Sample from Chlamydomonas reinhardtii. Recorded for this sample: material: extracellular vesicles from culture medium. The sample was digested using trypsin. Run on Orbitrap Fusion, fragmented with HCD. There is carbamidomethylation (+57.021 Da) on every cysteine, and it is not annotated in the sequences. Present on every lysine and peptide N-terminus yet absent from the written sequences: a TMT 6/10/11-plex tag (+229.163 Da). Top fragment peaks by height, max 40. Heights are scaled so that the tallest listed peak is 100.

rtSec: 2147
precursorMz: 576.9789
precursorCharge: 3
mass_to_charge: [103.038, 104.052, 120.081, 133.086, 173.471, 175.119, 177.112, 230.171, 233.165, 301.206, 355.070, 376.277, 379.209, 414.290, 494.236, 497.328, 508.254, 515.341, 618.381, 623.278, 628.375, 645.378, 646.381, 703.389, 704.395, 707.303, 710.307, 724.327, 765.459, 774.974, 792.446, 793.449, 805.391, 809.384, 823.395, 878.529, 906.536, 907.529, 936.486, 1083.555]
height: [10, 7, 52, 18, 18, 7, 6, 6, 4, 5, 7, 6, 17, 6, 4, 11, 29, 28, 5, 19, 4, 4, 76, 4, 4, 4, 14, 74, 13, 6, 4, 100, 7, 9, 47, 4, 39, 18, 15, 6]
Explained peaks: 175.119 [y1 +R], 379.209 [y3 +GF], 508.254 [y4 +E], 623.278 [y5 +D], 724.327 [y6 +T], 823.395 [y7 +V], 936.486 [y8 +L], 1083.555 [y9 +F], 301.206 [b1 +A], 414.290 [b2 +L], 515.341 [b3 +T], 646.381 [b4 +M], 793.449 [b5 +F], 906.536 [b6 +L], 707.303 [y6-NH3], 805.391 [y7-H2O], 497.328 [b3-H2O], 628.375 [b4-H2O], 765.459 [a5], 104.052 [imm. M], 120.081 [imm. F], 230.171 [whole tag]
Candidate: ALTMFLVTDEGFR
P(correct): 99%
Modifications: only the fixed ones | Precursor mass error: +1.7 ppm | Bonds covered: 11 of 12 | From protein: FAS1 domain-containing protein (CHLRE_09g393450v5, A0A2K3DDB9) | Location: 61-73 | Species: Chlamydomonas reinhardtii